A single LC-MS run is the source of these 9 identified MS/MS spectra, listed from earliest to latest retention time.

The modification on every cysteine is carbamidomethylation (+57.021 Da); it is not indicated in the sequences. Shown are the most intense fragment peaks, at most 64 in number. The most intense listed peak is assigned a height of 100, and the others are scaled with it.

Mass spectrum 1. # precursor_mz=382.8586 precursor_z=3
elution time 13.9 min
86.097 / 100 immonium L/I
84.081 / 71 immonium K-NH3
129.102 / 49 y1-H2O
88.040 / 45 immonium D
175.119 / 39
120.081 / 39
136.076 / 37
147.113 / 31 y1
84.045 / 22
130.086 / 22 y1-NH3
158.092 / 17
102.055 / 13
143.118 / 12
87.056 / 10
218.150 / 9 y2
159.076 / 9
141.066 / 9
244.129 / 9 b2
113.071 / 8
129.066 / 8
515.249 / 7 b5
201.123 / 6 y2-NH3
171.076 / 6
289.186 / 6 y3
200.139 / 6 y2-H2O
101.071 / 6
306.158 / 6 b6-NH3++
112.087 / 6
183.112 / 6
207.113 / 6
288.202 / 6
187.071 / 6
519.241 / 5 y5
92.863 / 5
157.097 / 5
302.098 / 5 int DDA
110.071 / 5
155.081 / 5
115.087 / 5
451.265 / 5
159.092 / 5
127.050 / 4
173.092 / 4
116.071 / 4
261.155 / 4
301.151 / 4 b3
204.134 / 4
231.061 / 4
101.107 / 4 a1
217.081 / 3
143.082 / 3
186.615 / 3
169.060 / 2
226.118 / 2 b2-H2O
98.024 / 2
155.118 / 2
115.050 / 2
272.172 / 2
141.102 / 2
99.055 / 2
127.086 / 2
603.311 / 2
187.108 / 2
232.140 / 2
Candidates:
1) KDGVDLDDAAK: 0.99

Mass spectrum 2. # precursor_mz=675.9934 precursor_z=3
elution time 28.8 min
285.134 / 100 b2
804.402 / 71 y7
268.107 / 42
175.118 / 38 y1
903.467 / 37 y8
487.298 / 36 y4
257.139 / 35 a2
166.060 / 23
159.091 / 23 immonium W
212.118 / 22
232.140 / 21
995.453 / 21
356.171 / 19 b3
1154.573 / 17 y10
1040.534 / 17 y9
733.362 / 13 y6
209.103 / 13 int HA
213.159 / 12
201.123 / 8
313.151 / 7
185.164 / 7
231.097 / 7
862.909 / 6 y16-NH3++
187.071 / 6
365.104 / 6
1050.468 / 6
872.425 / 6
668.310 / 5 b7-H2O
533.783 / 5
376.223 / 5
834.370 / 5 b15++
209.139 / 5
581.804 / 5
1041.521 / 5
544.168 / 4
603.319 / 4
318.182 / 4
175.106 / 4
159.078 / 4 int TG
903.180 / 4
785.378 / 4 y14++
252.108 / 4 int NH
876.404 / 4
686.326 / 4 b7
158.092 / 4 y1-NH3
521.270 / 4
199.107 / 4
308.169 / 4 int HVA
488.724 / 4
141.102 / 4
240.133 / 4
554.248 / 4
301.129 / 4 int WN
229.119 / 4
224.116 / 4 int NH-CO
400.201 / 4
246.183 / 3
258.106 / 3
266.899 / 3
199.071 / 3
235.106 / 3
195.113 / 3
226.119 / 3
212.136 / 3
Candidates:
1) FHATGTAWNHVAMDQAIR: 0.99

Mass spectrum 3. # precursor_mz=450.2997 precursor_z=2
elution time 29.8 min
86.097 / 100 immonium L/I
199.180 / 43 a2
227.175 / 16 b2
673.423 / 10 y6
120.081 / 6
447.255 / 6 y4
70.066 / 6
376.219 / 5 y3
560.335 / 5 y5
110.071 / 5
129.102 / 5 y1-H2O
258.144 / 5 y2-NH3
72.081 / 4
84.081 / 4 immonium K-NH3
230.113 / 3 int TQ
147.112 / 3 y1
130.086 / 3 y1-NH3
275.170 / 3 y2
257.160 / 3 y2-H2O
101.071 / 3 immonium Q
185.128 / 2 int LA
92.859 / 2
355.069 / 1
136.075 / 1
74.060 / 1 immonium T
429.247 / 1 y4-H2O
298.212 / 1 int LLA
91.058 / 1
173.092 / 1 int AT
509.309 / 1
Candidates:
1) LILLATQK: 0.99

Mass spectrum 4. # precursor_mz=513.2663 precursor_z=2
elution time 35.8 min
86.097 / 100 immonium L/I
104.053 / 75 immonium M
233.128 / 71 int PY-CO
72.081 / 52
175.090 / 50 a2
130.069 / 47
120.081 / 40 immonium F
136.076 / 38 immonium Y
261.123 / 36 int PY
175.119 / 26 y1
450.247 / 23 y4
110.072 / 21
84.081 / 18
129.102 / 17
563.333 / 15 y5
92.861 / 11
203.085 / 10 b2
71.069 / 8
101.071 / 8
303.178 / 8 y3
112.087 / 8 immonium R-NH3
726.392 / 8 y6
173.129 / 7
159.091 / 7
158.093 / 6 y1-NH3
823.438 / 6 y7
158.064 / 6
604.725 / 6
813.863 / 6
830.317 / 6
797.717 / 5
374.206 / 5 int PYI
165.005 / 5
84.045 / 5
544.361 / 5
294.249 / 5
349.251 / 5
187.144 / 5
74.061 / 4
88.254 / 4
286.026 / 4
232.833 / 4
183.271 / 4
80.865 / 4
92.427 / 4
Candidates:
1) MAPYIFGAR: 0.99

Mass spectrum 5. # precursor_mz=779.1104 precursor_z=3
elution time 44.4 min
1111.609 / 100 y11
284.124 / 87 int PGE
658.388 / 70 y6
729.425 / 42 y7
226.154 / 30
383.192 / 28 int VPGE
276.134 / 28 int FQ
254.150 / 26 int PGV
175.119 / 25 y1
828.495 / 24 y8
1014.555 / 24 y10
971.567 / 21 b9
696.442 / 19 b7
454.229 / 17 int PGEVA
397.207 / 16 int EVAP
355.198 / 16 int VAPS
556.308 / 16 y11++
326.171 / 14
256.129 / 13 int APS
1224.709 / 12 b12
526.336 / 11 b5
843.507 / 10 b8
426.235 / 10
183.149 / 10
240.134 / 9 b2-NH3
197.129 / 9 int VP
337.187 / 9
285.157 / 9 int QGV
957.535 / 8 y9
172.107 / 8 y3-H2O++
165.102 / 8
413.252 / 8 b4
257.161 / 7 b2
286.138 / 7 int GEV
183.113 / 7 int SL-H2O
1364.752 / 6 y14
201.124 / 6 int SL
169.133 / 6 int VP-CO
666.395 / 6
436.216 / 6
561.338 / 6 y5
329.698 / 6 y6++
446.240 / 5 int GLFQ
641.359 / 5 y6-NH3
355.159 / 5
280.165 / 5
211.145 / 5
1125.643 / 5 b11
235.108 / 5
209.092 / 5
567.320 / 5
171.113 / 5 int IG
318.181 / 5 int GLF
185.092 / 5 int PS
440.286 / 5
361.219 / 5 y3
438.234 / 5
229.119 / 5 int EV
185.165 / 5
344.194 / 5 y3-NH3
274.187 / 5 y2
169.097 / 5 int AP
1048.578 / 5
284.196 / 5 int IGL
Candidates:
1) KQGVIGLFQPGVPGEVAPSLSVR: 0.99

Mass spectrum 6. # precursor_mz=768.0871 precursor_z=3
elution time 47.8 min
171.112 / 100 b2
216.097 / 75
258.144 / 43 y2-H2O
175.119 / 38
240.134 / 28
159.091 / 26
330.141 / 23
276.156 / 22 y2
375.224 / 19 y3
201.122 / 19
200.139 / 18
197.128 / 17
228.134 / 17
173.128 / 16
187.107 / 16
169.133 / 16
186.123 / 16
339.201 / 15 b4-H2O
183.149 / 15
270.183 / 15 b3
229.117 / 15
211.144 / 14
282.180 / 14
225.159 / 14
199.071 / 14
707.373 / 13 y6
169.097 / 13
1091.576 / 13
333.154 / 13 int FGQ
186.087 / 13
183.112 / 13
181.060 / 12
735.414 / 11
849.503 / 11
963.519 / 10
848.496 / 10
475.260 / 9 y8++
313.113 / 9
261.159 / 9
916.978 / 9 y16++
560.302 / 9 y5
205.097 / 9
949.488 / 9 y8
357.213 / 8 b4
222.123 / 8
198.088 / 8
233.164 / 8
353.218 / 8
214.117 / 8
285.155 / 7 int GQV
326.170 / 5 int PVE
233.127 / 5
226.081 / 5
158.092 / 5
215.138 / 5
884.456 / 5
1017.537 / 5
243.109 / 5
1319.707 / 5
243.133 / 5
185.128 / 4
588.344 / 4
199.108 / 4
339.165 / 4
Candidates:
1) VAVSIFGRPTPVELEFGQVEK: 0.90

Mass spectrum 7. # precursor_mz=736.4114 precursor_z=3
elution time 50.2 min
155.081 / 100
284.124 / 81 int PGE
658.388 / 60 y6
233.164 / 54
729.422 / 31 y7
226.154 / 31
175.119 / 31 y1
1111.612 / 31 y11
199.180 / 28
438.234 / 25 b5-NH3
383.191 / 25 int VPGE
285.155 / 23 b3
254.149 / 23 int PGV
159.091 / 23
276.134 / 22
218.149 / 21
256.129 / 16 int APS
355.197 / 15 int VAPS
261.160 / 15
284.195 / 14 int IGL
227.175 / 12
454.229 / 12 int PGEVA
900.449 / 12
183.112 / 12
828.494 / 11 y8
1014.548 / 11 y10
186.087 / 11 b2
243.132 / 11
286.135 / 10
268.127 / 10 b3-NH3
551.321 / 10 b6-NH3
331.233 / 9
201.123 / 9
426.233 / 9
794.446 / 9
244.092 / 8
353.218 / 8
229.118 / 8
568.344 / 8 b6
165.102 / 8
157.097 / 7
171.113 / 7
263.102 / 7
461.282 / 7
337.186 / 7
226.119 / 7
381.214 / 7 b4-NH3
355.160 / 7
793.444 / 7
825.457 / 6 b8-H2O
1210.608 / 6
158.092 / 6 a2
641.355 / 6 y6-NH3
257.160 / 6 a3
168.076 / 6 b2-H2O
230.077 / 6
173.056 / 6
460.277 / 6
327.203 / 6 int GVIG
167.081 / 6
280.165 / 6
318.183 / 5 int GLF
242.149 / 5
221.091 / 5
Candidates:
1) QGVIGLFQPGVPGEVAPSLSVR: 0.90

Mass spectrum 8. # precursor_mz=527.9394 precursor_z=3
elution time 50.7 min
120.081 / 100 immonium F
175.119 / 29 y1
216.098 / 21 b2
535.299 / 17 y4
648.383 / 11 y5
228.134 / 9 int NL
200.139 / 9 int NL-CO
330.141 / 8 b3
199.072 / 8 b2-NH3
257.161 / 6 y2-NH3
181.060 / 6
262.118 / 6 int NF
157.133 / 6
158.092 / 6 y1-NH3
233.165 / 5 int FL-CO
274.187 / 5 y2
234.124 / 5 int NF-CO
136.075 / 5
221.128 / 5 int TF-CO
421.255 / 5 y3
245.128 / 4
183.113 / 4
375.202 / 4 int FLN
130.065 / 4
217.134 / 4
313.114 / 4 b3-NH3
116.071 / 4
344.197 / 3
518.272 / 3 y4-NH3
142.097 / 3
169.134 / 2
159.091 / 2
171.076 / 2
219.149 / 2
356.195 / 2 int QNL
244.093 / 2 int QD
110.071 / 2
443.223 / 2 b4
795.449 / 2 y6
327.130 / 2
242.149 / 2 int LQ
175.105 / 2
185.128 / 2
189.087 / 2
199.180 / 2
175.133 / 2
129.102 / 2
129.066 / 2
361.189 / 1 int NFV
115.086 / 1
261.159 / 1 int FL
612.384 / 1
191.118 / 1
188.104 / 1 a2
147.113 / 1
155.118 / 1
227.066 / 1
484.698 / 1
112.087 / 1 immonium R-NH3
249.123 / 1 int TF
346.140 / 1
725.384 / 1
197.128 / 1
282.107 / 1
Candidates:
1) SQNLQDTFLNFVR: 0.99

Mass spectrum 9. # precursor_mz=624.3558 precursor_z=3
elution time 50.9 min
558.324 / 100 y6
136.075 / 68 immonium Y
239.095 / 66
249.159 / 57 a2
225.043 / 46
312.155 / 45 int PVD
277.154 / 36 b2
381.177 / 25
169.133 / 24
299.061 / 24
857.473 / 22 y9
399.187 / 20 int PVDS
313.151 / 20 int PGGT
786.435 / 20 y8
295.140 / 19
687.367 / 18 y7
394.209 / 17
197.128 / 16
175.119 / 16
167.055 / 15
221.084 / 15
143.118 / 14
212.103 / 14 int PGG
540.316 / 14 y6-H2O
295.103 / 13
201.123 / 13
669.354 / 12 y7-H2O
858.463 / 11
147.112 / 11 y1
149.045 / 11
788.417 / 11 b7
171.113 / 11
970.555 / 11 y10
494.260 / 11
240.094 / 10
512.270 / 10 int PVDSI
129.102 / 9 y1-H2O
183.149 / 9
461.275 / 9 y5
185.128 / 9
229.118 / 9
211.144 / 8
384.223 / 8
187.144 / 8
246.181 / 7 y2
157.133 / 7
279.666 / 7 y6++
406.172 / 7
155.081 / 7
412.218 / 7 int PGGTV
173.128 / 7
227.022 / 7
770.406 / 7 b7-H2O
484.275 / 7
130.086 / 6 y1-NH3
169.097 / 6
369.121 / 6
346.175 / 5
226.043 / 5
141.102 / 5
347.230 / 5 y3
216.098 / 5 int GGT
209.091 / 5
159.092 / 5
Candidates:
1) YLLPVDSIIAVEPGGTVK: 0.99

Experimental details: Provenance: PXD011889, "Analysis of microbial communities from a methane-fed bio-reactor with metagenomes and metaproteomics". Urea lysis with sonication, reduction/alkylation, two-step trypsin digestion, high-pH reverse-phase fractionation pooled into four fractions; nanoLC (EASY-nLC 1000) C18 gradient, NSI, Q Exactive Plus data-dependent MS/MS (top 20). Sample conditions: organism: bioreactor microbial community (Methylocystis, Pseudoxanthomonas, Meiothermus); treatment: methane with selenate as electron acceptor. Proteins were subjected to digestion with trypsin. Instrument and fragmentation method: Q Exactive Plus, HCD.